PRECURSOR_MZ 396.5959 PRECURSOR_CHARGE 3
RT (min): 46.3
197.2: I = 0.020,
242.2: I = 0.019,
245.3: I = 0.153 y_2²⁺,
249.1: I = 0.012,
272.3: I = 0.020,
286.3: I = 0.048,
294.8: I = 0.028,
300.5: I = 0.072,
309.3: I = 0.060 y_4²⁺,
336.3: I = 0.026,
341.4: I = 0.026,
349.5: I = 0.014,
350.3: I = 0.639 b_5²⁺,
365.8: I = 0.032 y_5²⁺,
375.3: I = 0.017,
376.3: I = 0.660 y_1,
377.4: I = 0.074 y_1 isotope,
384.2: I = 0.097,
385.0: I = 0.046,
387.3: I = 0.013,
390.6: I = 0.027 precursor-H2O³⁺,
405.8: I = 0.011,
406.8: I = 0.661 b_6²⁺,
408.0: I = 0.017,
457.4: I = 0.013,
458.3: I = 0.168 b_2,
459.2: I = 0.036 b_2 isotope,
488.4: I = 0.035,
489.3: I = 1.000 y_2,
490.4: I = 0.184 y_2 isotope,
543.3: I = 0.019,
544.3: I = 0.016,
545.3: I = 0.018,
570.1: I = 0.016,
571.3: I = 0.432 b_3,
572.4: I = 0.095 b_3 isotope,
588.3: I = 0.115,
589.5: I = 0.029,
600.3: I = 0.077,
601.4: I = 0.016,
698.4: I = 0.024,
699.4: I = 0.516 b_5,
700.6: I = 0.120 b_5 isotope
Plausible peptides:
1. [TMT6plex]-DLLGALK[TMT6plex] | 0.40
2. [TMT6plex]-DILGALK[TMT6plex] | 0.40
3. [TMT6plex]-LLDGALK[TMT6plex] | 0.05
Measured neutral mass: 1186.766 Da

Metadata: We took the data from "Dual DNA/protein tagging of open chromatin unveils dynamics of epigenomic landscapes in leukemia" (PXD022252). The sample is from Homo sapiens. Sample details: material: nuclear lysate; extract: streptavidin enrichment of biotin-tagged chromatin proteins. enzyme=trypsin. The peptide ions were fragmented by CID; the mass spectrometer was LTQ Orbitrap. Low-resolution MS/MS; allow 0.5 m/z on fragment masses.